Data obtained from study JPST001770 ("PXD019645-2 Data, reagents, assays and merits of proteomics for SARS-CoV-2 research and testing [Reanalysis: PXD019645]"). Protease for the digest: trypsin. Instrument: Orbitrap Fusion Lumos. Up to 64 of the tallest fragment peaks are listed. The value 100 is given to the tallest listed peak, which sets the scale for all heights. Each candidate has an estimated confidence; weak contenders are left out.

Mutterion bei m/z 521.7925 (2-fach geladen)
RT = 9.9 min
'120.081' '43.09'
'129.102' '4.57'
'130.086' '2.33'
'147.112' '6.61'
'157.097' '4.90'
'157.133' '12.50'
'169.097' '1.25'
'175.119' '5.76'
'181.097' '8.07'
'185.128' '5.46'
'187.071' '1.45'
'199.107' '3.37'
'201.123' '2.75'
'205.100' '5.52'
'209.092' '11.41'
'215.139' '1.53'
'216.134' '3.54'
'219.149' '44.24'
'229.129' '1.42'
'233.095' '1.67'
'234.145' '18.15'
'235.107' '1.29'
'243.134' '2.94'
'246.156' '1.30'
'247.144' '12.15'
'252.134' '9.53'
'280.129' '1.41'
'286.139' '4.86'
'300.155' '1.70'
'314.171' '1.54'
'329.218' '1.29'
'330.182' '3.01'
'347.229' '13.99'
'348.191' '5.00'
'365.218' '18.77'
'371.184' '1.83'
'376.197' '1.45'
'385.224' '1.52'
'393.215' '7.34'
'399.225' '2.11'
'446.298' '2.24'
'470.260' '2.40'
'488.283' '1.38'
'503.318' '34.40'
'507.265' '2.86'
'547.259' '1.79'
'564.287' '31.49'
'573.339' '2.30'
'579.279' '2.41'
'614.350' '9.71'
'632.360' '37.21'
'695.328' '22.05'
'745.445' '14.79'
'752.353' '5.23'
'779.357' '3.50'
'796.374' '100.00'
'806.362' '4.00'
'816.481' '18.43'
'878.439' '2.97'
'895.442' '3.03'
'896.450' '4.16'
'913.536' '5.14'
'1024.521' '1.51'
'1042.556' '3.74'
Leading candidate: EPALEGVLSK (confidence 99%)
Molecular formula: C46H79N11O16; Calculated monoisotopic mass: 1041.5706 Da; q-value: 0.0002
Ions assigned: y1-H2O 129.102, y1-NH3 130.086, y1 147.112, a2 199.107, b2-H2O 209.092, y2-H2O 216.134, y2 234.145, b3-H2O 280.129, int. EGV 286.139, int. LEG 300.155, int. ALE 314.171, y3-H2O 329.218, y3 347.229, b4-H2O 393.215, int. LEGV 399.225, y4 446.298, y5 503.318, b6-H2O 579.279, y6-H2O 614.350, y6 632.360, y7 745.445, y8 816.481, y9 913.536